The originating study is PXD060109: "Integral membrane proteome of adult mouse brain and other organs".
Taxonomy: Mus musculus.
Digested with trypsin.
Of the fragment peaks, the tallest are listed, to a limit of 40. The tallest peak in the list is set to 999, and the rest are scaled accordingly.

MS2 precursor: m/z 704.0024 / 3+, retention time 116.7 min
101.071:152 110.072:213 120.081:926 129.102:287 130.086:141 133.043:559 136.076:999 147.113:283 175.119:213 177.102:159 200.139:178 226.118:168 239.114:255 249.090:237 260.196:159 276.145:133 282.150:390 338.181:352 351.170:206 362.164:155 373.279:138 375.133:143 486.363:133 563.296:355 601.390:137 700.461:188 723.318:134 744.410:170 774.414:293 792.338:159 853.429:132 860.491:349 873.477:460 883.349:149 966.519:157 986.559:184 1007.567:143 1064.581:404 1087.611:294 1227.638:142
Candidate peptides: {"HTVPQC(+57.02)C(+57.02)YGFC(+57.02)VDLLIK": "99%"}
Chemical formula: C93H144N24O26S3 | Error: +0.4 ppm | Share of listed intensity explained: 71% | Bond coverage: 14 of 16 | Protein: Glutamate receptor ionotropic, NMDA 1 (Grin1, P35438) | Protein positions: 449-465 | Organism: Mus musculus | Precursor neutral mass: 2108.985 Da | Stretches of unproven order: H1-T2, P4-Q5
What each peak is:
- y1, 147.11
- y2, 260.20
- y3, 373.28
- y4, 486.36
- y5, 601.39
- y6, 700.46
- y7, 860.49
- y8, 1007.57
- y9, 1064.58
- y10, 1227.64
- b2, 239.11
- b3, 338.18
- b5, 563.30
- b5 2+, 282.15
- b6, 723.32
- b6 2+, 362.16
- b7, 883.35
- y1-H2O, 129.10
- y1-NH3, 130.09
- internal-PQ, 226.12
- internal-C(+57.02)VD, 375.13
- immonium Q, 101.07
- immonium H, 110.07
- immonium F, 120.08
- immonium C(cam), 133.04
- immonium Y, 136.08
Apparently also in the isolation window: M(+15.99)TDIM(+15.99)TEGITIVEDINKR, charge 3, m/z 704.35; its peaks: y1 175.12, b2 249.09, y6 774.41, y7 873.48, y8 986.56, y9 1087.61